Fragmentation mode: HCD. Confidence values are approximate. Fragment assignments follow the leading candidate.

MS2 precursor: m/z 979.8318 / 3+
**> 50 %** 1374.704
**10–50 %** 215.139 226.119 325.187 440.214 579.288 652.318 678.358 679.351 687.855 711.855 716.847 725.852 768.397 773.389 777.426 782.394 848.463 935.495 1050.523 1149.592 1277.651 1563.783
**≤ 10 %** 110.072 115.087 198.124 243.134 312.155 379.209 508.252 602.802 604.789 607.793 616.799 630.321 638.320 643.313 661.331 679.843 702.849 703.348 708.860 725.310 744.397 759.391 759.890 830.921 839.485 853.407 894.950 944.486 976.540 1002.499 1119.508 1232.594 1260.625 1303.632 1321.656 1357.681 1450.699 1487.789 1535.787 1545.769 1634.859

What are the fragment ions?
1374.704,y13
782.394,b13++
687.855,y13++
1050.523,y10
725.852,b12++
1149.592,y11
226.119,internal PQ
935.495,y9
1563.783,b13
773.389,b13-H2O++
678.358,y6
716.847,b12-H2O++
777.426,y7
215.139,a2
579.288,y5
652.318,b11++
325.187,internal PQV
848.463,y8
440.214,internal PQVD
1277.651,y12
379.209,y3
1450.699,b12
643.313,b11-H2O++
661.331,y6-NH3
1487.789,y14
894.950,b15++
725.310,b6
616.799,b10++
944.486,b16++
1545.769,b13-H2O
243.134,b2
1303.632,b11
508.252,y4
744.397,y14++
110.072,immonium H
198.124,internal PQ-CO
1634.859,y15
1232.594,b10
607.793,b10-H2O++
1535.787,a13
1260.625,y12-NH3
1357.681,y13-NH3
1119.508,b9
312.155,b3-H2O
830.921,b14++
630.321,y12-H2O++
853.407,b7

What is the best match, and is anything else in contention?
  ELSEEHKEHLAFLPQVDSAVVAEFGR (very strong, 99%)

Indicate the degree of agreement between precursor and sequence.
From the calculated m/z, 979.8296, an error of +2.3 ppm follows.

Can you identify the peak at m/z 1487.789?
m/z: 1487.789 | Ion: y14 | Description: the last 14 residues (LPQVDSAVVAEFGR), charge 1+

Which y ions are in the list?
y3, y4, y5, y6, y7, y8, y9, y10, y11, y12, y13, y14 and y15.

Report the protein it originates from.
COMM domain-containing protein 2 (COMMD2, Q86X83), residues 4 to 29.